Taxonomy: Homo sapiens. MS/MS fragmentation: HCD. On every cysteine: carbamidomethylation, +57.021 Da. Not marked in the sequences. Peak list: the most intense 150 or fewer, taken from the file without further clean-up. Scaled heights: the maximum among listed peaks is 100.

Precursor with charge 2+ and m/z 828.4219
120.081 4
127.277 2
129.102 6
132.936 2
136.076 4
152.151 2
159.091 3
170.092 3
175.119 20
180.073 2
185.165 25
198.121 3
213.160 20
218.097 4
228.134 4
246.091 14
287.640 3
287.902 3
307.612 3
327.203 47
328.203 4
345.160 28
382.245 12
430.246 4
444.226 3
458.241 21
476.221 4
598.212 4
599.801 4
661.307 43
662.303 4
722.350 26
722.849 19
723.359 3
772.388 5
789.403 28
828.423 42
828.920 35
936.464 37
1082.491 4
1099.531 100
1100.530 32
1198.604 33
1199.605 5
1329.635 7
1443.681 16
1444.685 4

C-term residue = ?
R, that is, arginine.

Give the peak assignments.
175.12 = y1 +R, 476.22 = y3 +WD, 661.31 = y5 +GQ, 789.40 = y6 +K, 936.46 = y7 +F, 1099.53 = y8 +Y, 1198.60 = y9 +V, 599.80 = y9^2, 1329.64 = y10 +M, 1443.68 = y11 +N, 722.35 = y11^2, 213.16 = b2 +LV, 327.20 = b3 +N, 458.24 = b4 +M, 772.39 = y6-NH3, 1082.49 = y8-NH3, 185.17 = a2, 430.25 = a4, 828.42 = p^2, 218.10 = NM-CO internal, 246.09 = NM internal, 345.16 = VNM internal, 444.23 = VNMV internal, 120.08 = Imm-F, 136.08 = Imm-Y, 159.09 = Imm-W, 328.20 = b3 isotope, 722.85 = y11^2 isotope, 828.92 = p^2 isotope, 1100.53 = y8 isotope, 1199.61 = y9 isotope, 1444.69 = y11 isotope

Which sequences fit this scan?
LVNMVYFKGQWDR
Conf.: 99%